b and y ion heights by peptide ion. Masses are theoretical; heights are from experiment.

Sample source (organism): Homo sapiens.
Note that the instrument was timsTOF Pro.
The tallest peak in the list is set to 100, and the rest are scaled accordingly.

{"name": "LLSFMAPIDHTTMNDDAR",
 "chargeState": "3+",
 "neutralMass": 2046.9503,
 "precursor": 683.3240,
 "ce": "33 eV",
 "mz": [227.1754,246.1561,530.7275,693.3093,721.2933,728.8279,794.3481,822.3411,867.8823,911.3984,923.3887,967.9404,988.5172,1175.4746,1288.5586,1456.6486],
 "abundance": [40,42,71,29,23,42,100,28,81,61,29,32,24,18,25,19],
 "ion": ["b2","y2","y9++","y12++","y6","y13++","y14++","y7","y15++","y16++","y8","y17++","b9","y10","y11","y13"]}

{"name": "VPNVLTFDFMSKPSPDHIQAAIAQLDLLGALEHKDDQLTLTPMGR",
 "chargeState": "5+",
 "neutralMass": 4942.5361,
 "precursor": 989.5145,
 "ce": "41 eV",
 "mz": [116.5738,460.2337,775.4131,886.4669,941.4780,1112.0756,1113.0566],
 "abundance": [8,100,51,84,90,87,77],
 "ion": ["y2++","y4","y7","b8","y17++","y20++","b20++"]}

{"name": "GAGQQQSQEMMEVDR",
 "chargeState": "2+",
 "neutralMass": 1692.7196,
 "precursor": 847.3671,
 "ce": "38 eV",
 "mz": [290.1459,389.2143,442.2045,518.2569,570.2631,649.2974,657.2951,780.3379,785.3536,909.3805,914.3962,1037.4391,1045.4368,1124.4711,1252.5297,1380.5883],
 "abundance": [100,88,98,76,68,95,59,78,81,86,88,43,9,41,28,46],
 "ion": ["y2","y3","b5","y4","b6","y5","b7","y6","b8","y7","b9","y8","b10","y9","y10","y11"]}

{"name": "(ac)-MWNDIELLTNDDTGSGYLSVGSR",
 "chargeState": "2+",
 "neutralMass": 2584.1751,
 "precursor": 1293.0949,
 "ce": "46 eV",
 "mz": [319.1725,418.2408,505.2729,589.2075,618.3569,702.2916,781.4203,831.3342,838.4418,925.4738,944.4182,1057.5023,1083.5430,1158.5499,1313.5968],
 "abundance": [75,52,100,36,63,50,57,93,56,61,89,25,83,33,70],
 "ion": ["y3","y4","y5","b4","y6","b5","y7","b6","y8","y9","b7","b8","y11","b9","y13"]}